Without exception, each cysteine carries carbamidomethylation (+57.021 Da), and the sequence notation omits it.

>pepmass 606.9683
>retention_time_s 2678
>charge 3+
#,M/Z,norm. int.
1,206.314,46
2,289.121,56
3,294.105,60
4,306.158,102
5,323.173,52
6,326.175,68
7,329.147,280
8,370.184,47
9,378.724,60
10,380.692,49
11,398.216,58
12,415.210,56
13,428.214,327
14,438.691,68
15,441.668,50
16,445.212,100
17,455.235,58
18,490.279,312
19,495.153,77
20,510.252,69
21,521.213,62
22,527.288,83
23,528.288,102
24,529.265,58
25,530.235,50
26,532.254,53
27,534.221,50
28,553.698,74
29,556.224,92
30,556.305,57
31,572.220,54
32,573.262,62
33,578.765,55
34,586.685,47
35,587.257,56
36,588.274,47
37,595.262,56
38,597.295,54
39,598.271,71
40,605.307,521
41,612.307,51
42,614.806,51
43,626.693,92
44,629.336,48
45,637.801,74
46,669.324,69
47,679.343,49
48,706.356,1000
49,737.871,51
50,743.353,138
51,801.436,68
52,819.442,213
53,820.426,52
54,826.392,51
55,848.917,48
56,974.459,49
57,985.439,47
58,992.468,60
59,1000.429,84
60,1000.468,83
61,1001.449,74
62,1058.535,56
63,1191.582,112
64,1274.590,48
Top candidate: NDVVVTDQELTDAIMR
Estimated probability: 99%
Theoretical neutral mass: 1817.8829 Da | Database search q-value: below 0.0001 | Species: Caulobacter vibrioides | Stretches of unproven order: N1-V3, Q8-E9, A13-I14, M15-R16
Fragment assignments: y_2 = 306.158; b_3 = 329.147; b_4 = 428.214; y_4 = 490.279; b_5-NH3 = 510.252; b_5 = 527.288; y_5-NH3 = 588.274; y_5 = 605.307; y_11-H2O++ = 637.801; y_6 = 706.356; b_7 = 743.353; y_7-H2O = 801.436; y_7 = 819.442; b_9 = 1000.468; y_9-H2O = 1058.535; y_10 = 1191.582; y_11-H2O = 1274.590

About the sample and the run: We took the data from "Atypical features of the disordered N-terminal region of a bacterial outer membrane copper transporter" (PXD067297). The sample under study is from Caulobacter vibrioides NA1000. Conditions of this sample: strain: NA1000; medium: PYE. Enzymatic digestion was performed using trypsin. Instrument = timsTOF Pro.